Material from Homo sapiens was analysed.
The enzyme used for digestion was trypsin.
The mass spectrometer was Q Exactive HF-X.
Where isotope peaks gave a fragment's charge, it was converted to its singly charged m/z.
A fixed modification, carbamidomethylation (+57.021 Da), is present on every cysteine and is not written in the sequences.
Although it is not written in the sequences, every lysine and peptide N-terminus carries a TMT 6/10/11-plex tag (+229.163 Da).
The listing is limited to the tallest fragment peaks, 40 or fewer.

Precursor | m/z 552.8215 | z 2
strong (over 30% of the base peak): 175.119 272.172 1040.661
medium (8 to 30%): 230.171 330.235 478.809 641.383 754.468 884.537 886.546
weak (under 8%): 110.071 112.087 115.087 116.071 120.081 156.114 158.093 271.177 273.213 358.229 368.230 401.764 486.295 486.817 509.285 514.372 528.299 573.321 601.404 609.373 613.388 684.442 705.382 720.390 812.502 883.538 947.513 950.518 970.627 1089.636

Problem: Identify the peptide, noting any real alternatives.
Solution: NAASFPLR
Certainty: confident, 98%
Alternatives: n/a

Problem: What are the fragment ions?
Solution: {"175.119": "y1", "230.171": "cleaved tag", "158.093": "y1-NH3", "271.177": "y2-NH3", "573.321": "b4", "368.230": "y3-NH3", "486.295": "b3", "120.081": "imm F", "720.390": "b5", "112.087": "imm R-NH3"}